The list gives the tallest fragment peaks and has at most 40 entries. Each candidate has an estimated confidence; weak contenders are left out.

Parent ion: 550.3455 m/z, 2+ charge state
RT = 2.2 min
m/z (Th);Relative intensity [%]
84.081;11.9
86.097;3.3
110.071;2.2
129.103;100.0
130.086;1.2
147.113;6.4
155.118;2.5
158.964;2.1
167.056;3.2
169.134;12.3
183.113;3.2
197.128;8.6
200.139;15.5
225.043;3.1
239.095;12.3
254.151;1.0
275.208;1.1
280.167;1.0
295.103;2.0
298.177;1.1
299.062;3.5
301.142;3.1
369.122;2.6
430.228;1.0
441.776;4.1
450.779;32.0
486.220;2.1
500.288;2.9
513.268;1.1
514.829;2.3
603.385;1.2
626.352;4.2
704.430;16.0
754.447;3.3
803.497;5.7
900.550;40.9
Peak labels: 147.113 = y1 +K | 275.208 = y2 +K | 603.385 = y5 +TNL | 704.430 = y6 +T | 803.497 = y7 +V | 900.550 = y8 +P | 450.779 = y8²⁺ | 514.829 = y9²⁺ +K | 200.139 = b2 +AK | 129.103 = y1-H2O | 130.086 = y1-NH3 | 441.776 = y8-H2O²⁺ | 183.113 = b2-NH3 | 280.167 = b3-NH3 | 169.134 = internal PV-CO | 197.128 = internal PV | 298.177 = internal PVT | 430.228 = internal TTNL | 513.268 = internal PVTTN | 626.352 = internal PVTTNL | 84.081 = K-NH3 immonium | 86.097 = L/I immonium
Best hit: AKPVTTNLKK
Assignment confidence: firm
PTMs: none | Error: +0.3 ppm | Protein match: Ribosomal biogenesis factor (RBIS, Q8N0T1) | Residues whose order the peaks leave open: T6-L8

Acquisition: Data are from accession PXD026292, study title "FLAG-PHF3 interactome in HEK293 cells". The sample was prepared from Homo sapiens. The sample: strain: HEK293T; material: cells (anti-FLAG immunoprecipitate); time: 48 h after transfection; extract: glycine eluate, trypsin digest. The peptides come from proteins digested with trypsin. Mass spectrometer Q Exactive, fragmentation HCD.